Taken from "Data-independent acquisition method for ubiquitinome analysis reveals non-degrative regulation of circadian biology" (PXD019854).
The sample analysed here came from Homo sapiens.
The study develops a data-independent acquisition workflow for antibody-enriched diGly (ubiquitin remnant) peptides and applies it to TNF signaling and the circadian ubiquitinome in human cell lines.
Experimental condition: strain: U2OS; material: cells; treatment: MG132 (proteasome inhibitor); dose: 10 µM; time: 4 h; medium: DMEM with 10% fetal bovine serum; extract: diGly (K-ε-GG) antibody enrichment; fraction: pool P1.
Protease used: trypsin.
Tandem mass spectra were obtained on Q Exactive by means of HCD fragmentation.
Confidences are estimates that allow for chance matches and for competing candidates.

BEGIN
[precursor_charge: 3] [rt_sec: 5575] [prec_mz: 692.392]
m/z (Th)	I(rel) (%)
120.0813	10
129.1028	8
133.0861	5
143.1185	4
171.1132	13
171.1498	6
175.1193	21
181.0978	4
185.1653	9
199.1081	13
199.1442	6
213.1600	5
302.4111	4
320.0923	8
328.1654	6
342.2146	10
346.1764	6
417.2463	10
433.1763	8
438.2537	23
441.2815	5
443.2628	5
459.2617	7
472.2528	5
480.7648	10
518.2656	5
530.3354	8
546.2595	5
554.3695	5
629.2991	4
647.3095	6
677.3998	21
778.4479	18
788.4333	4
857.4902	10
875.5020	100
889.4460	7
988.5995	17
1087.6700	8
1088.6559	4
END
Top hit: LGM(ox)DLTK(gg)VVLPTFILER
ID confidence: 0.99
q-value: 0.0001 | Protein: Oxysterol-binding protein-related protein 9 (OSBPL9, Q96SU4) | Protein positions: 384-400 | Protein's organism: Homo sapiens | Neutral mass: 2074.154 Da
Peak labels:
* 120.0813 = imm F
* 143.1185 = a2
* 171.1132 = b2
* 171.1498 = int(VV-CO)
* 175.1193 = y1
* 181.0978 = int(PT-H2O)
* 185.1653 = int(VL-CO)
* 199.1081 = int(PT)
* 199.1442 = int(VV)
* 213.1600 = int(VL)
* 320.0923 = int(GM(ox)D)
* 328.1654 = int(PTF-H2O)
* 342.2146 = int(K(gg)V)
* 346.1764 = int(PTF)
* 417.2463 = y3
* 433.1763 = b4
* 438.2537 = y7++
* 441.2815 = int(K(gg)VV)
* 443.2628 = int(TK(gg)V)
* 459.2617 = int(LPTF)
* 518.2656 = a5
* 530.3354 = y4
* 546.2595 = b5
* 554.3695 = int(K(gg)VVL)
* 629.2991 = b6-H2O
* 647.3095 = b6
* 677.3998 = y5
* 778.4479 = y6
* 857.4902 = y7-H2O
* 875.5020 = y7
* 889.4460 = b7